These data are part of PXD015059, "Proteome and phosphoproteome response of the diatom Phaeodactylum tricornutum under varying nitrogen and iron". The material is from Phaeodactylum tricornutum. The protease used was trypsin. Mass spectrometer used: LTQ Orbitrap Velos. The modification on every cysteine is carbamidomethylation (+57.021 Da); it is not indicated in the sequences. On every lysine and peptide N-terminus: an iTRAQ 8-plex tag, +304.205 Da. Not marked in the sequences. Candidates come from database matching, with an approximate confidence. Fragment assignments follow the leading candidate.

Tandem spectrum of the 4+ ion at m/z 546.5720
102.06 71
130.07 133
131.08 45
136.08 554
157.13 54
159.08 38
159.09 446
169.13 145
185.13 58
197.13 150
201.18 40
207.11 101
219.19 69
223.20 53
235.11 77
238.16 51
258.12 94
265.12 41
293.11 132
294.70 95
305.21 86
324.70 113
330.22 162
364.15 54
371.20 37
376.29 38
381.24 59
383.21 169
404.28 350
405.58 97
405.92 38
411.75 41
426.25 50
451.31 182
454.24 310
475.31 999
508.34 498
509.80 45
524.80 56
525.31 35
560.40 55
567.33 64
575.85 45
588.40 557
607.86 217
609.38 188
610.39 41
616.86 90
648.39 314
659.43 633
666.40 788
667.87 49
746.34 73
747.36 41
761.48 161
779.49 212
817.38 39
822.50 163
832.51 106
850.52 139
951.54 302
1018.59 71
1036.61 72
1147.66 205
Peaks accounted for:
* 475.31 = b2
* 666.40 = y4
* 659.43 = b4
* 588.40 = b3
* 136.08 = Imm-Y
* 508.34 = y2
* 159.09 = Imm-W
* 404.28 = b1
* 648.39 = y4-H2O
* 454.24 = PVWA internal
* 951.54 = b6
* 607.86 = y9-H2O++
* 779.49 = y5
* 1147.66 = b8
* 609.38 = y3
* 451.31 = y1
* 383.21 = PVW internal
* 822.50 = b5
* 761.48 = y5-H2O
* 197.13 = PV internal
* 169.13 = PV-CO internal
* 850.52 = y6
* 293.11 = YE internal
* 324.70 = y4-H2O++
* 832.51 = y6-H2O
* 207.11 = AY-CO internal
* 258.12 = WA internal
* 616.86 = y9++
* 305.21 = whole tag
* 235.11 = AY internal
* 1036.61 = y7
* 102.06 = Imm-E
* 1018.59 = y7-H2O
* 381.24 = y5-H2O++
* 185.13 = AI internal
* 560.40 = a3
* 157.13 = AI-CO internal
* 509.80 = y7-H2O++
* 131.08 = GT-CO internal
* 265.12 = YE-CO internal
* 376.29 = a1
* 159.08 = GT internal
* 371.20 = WAI internal
Call: VAIAYEPVWAIGTGK
ID confidence: confident, 99%
Not ruled out: n/a
Theoretical neutral mass: 2182.2611 Da; Error: -1.0 ppm; Intensity explained: 87%; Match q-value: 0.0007; From protein: Triosephosphate isomerase (PHATRDRAFT_50738, B7FT67); Taxon: Phaeodactylum tricornutum; Neutral mass: 2182.259 Da; Residues whose order the peaks leave open: P7-V8